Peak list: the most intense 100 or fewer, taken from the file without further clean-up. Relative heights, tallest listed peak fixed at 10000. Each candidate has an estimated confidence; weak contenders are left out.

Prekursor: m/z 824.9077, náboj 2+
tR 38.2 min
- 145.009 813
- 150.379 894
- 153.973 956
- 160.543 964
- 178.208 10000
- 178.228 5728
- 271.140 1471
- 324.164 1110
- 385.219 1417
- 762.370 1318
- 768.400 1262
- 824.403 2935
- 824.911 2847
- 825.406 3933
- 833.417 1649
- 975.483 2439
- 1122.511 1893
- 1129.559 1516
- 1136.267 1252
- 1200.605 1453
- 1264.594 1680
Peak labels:
385.219 → b3
762.370 → y7
824.911 → precursor++
825.406 → precursor++ isotope
833.417 → y8
975.483 → y10
1122.511 → y11
1129.559 → y12-CH4SO
1264.594 → y13
Peptide call: AK[GG]AAAM[Oxidation]AAAAAETSQR
Assignment confidence: probable, 90%
Close rivals: none found
Modifications: a diglycine remnant of ubiquitin on K2 and oxidation on M6 | Calculated mass: 1647.7999 Da | Error: +0.6 ppm | Intensity explained: 39% | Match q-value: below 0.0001 | Source protein: NEDD4 family-interacting protein 2 (NDFIP2, Q9NV92) | Location: 192-207 | Taxon: Homo sapiens | Neutral mass: 1647.801 Da | Stretches of unproven order: A1-A3, A10-R16

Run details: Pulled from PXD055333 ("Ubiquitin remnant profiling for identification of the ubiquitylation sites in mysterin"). The sample originates from Homo sapiens. Sample conditions: strain: HEK293T; material: cells; genotype: mysterin ATPase mutant (K2426A/K2775A) overexpression; extract: K-ε-GG ubiquitin remnant peptide enrichment. The digest was prepared with trypsin. Acquisition details: instrument Orbitrap Fusion Lumos, fragmentation HCD.